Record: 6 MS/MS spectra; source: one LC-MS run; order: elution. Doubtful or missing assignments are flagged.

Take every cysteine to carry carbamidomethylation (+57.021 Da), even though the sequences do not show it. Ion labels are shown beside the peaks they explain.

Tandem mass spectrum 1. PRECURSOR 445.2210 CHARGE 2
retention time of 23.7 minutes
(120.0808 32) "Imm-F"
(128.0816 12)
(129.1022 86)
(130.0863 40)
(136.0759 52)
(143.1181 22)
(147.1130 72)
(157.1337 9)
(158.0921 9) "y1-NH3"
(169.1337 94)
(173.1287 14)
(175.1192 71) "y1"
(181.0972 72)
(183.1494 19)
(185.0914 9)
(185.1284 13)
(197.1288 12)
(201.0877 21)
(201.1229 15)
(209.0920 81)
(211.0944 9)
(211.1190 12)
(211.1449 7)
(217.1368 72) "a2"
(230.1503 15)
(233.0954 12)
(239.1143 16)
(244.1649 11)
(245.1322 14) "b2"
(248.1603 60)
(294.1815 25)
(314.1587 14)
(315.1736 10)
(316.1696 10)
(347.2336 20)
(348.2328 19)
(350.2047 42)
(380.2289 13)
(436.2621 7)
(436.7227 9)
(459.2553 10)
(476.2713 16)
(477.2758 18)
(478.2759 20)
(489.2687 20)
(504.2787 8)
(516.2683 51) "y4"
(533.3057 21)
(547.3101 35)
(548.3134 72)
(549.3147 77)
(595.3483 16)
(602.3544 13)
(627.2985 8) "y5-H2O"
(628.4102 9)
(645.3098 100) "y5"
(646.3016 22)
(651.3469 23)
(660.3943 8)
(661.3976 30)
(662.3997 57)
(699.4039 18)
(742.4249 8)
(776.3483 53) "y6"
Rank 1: LMEGFHR
Match probability: 90%
Alternative assignments: -
Calculated monoisotopic mass: 888.4276 Da

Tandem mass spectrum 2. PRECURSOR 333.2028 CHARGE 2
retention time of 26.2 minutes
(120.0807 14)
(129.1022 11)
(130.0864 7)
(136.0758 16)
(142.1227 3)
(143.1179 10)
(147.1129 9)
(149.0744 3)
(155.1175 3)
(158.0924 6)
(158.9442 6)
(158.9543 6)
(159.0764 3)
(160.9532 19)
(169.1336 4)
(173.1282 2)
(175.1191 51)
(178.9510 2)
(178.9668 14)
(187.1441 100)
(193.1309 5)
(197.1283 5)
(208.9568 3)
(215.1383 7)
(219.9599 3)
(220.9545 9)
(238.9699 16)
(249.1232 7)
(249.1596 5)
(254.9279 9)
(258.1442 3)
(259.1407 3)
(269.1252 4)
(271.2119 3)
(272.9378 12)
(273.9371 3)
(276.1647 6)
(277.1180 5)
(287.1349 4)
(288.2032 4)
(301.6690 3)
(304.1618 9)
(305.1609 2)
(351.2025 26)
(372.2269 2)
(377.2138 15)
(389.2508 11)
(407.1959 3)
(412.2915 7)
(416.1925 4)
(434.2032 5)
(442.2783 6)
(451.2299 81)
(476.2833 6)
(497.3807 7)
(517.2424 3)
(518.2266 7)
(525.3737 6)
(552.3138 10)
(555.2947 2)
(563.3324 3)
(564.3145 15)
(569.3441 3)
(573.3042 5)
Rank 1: unassigned

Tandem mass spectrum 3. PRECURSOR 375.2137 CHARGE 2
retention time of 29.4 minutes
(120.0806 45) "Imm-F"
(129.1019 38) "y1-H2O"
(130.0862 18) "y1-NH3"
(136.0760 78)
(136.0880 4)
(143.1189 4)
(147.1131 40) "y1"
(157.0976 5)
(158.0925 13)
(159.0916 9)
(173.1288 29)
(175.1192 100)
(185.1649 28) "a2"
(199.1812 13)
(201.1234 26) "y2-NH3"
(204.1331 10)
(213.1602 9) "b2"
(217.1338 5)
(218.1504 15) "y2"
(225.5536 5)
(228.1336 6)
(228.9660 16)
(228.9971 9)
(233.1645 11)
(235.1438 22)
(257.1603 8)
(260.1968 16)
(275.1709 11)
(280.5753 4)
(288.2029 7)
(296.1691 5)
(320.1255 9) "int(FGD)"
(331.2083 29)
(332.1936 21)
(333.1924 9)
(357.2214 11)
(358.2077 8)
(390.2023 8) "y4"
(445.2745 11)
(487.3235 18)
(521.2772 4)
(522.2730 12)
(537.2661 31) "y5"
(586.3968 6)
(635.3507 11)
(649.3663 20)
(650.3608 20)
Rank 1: VLFGDAK
Match probability: 85%
Alternative assignments: anything else - 15%
Calculated monoisotopic mass: 748.4119 Da

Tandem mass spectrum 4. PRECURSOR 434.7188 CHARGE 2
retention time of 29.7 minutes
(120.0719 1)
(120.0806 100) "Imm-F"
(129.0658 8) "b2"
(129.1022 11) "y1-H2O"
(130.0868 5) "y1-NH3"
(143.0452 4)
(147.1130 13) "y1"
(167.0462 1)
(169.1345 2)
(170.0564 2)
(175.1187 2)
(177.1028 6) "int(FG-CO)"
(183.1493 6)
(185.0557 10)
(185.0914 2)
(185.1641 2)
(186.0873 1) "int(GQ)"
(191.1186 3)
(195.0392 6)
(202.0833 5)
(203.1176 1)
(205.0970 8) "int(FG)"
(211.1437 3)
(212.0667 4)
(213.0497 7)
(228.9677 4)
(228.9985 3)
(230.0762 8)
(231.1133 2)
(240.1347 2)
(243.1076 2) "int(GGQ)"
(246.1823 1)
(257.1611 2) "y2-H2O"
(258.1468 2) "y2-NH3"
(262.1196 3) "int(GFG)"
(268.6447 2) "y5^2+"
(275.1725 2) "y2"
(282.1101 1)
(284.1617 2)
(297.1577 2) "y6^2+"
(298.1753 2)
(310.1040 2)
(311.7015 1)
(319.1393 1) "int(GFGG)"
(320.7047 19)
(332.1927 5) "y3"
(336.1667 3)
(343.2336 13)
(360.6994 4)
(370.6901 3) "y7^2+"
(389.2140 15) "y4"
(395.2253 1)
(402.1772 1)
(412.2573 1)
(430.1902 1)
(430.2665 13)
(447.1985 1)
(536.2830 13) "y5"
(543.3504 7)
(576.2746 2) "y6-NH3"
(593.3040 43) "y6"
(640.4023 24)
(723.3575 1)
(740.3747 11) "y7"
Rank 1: GAFGFGGQK
Match probability: 98%
Alternative assignments: -
Calculated monoisotopic mass: 867.4239 Da

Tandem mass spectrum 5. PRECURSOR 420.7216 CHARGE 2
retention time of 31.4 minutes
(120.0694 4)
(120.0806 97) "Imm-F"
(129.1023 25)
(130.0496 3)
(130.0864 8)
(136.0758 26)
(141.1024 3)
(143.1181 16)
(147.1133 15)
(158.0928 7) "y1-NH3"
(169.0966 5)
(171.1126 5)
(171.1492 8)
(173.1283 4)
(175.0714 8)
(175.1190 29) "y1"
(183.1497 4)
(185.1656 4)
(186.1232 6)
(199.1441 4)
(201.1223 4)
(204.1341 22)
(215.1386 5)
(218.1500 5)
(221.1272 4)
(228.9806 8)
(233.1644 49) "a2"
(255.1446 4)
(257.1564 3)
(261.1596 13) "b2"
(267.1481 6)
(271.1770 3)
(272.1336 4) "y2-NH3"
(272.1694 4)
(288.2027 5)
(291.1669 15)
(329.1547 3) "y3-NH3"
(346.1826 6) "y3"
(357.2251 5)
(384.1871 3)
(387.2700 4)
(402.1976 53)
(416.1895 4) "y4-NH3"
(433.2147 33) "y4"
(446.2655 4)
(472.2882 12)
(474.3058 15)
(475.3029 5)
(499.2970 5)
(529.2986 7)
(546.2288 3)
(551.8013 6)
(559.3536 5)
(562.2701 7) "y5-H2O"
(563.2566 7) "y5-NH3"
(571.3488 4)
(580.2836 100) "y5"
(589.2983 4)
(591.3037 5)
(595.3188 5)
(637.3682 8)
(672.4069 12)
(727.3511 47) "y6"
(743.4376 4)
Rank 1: IFFSGNR
Match probability: 95%
Alternative assignments: -
Calculated monoisotopic mass: 839.4290 Da

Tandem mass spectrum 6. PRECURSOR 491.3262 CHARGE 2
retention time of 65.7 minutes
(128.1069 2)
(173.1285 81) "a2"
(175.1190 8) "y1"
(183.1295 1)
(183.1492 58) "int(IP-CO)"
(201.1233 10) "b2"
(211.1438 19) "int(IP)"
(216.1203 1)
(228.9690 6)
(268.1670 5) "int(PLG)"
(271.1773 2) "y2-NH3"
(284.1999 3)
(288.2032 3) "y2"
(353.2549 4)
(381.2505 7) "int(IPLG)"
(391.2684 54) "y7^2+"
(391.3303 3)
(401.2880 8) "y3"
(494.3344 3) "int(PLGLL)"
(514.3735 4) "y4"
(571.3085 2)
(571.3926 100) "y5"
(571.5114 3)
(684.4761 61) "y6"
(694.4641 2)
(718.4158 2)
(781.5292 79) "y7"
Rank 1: SIPLGLLLR
Match probability: 98%
Alternative assignments: -
Calculated monoisotopic mass: 980.6383 Da

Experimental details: Sample details: organism: Metallosphaera javensis; material: whole cells; treatment: none (host monoculture). The protease here was trypsin. The spectra come from Orbitrap Exploris 480, and fragmentation was by HCD.